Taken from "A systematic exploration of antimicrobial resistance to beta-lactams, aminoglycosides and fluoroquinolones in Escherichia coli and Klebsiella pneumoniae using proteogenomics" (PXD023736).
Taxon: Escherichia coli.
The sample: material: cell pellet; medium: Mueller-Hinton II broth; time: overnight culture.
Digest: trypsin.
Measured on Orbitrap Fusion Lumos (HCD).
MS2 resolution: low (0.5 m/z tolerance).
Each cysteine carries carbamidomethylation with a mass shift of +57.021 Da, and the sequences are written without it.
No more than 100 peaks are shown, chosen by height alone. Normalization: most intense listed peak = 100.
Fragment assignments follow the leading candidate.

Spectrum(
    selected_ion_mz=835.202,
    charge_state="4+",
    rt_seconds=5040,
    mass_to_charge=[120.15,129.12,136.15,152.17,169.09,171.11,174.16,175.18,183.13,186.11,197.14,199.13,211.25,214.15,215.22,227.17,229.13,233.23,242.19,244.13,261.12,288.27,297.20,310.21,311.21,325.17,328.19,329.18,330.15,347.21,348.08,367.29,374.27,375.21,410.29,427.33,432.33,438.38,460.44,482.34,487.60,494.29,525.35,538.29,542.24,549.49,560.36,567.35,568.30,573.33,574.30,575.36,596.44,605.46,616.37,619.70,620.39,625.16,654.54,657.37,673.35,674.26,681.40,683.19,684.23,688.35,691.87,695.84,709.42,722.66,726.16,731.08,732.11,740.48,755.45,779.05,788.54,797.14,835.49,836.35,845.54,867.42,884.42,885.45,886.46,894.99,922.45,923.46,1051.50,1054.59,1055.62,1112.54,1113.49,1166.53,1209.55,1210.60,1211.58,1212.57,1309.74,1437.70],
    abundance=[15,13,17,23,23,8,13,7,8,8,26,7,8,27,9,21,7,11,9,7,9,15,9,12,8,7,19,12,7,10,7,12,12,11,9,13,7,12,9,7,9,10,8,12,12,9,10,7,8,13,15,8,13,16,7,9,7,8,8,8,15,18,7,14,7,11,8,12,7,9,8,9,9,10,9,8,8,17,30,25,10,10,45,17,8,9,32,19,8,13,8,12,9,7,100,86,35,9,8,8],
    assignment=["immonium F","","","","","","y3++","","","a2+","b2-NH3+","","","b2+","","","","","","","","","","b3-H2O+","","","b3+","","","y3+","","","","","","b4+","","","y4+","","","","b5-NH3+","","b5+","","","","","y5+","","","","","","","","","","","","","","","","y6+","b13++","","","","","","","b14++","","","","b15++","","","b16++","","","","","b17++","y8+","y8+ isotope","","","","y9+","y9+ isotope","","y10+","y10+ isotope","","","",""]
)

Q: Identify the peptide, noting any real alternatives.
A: {"VNNVDPAKLQESSPLPVLGAVPW[+3.9949]SFDLIATR": "strong, 90%"}

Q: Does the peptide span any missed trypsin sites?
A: Cleavage did not occur after K8; the total is 1.

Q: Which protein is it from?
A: Phosphate acetyltransferase (pta, P0A9M8), residues 201 to 231.

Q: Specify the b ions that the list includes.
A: b2, b3, b4, b5, b13, b14, b15, b16 and b17.

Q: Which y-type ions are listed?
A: y3, y4, y5, y6, y8, y9 and y10.